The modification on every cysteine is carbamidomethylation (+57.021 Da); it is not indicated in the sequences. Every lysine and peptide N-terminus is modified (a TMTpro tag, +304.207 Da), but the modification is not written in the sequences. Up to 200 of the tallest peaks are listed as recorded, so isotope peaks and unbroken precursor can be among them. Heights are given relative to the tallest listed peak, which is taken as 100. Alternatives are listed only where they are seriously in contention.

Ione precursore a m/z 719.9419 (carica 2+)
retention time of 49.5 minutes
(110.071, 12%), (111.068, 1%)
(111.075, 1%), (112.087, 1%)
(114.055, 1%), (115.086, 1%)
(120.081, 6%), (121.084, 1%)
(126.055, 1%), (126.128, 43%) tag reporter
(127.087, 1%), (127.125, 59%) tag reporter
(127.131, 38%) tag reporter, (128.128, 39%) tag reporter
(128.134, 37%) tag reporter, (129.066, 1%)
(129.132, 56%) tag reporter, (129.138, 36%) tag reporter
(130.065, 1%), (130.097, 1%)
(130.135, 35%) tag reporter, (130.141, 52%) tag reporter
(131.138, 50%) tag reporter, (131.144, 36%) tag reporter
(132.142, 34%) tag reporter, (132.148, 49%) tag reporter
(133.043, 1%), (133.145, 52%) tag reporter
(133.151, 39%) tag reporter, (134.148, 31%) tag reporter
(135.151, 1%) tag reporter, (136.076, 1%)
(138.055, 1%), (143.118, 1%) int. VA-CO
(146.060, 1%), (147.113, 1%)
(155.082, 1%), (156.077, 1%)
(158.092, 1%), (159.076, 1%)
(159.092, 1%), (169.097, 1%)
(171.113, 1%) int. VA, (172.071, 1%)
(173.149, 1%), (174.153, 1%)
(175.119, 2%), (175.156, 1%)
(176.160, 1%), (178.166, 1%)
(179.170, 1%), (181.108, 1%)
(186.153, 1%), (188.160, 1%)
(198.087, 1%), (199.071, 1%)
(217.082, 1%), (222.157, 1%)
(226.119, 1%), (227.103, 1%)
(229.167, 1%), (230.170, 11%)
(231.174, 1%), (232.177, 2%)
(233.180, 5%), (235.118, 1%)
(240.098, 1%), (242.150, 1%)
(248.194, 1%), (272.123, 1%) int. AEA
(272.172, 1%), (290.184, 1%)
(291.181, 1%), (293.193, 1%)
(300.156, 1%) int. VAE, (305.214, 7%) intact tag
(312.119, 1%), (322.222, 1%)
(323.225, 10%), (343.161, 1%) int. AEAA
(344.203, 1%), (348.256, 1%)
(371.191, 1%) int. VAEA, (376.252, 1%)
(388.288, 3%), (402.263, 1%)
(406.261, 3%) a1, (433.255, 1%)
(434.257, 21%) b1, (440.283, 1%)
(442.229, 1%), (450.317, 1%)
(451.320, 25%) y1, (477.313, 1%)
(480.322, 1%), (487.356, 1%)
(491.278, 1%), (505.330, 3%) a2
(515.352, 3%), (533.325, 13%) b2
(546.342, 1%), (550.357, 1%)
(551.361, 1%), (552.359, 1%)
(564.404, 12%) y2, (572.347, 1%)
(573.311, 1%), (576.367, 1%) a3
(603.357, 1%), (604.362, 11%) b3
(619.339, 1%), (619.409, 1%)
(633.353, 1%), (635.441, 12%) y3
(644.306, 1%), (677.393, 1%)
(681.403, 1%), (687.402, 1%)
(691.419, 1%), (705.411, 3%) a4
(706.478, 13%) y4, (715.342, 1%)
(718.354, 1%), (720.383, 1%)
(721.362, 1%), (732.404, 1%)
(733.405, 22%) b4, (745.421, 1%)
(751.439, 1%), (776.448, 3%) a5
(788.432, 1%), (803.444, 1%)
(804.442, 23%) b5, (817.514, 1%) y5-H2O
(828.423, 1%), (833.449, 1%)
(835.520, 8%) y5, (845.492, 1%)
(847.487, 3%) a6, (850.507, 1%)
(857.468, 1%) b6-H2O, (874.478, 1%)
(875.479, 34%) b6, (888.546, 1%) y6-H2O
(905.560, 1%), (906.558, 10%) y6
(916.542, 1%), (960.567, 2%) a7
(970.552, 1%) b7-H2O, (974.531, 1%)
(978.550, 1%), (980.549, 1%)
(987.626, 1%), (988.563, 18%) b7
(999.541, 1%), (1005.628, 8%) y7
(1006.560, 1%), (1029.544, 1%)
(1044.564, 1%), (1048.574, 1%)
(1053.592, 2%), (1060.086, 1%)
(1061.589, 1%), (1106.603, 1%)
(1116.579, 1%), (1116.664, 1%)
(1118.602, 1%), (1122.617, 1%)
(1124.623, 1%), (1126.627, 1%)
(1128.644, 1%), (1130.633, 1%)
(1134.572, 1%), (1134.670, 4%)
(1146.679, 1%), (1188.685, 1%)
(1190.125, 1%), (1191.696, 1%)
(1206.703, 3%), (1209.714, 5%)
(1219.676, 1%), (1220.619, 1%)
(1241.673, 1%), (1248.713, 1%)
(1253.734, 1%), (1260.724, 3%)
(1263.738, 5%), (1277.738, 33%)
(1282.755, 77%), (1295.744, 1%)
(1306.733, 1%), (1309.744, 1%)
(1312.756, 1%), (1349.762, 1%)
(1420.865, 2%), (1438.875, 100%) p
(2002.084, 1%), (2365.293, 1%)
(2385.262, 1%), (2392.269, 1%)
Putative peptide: EVAEAAIK
Certainty: 99%
Other candidates: -
PTMs: only the fixed ones
Monoisotopic mass: 1437.8688 Da
Error: +0.3 ppm
Intensity explained: 81%
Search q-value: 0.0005
From protein: tRNA N6-adenosine threonylcarbamoyltransferase, mitochondrial (Osgepl1, Q4V7F3)
Protein positions: 399-406
Precursor neutral mass: 1437.869 Da
Order not fixed by the main ion series: none

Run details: Derived from Rattus norvegicus. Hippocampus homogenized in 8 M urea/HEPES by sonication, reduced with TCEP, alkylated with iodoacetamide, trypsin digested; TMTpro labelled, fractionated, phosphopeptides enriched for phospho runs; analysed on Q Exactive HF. Recorded for this sample: material: hippocampus; time: young adult (8 weeks old at start); tmt mix: ethanol gavage and water gavage rats; fraction: 20. Proteins were cut into peptides with trypsin. MS/MS acquired on Q Exactive HF.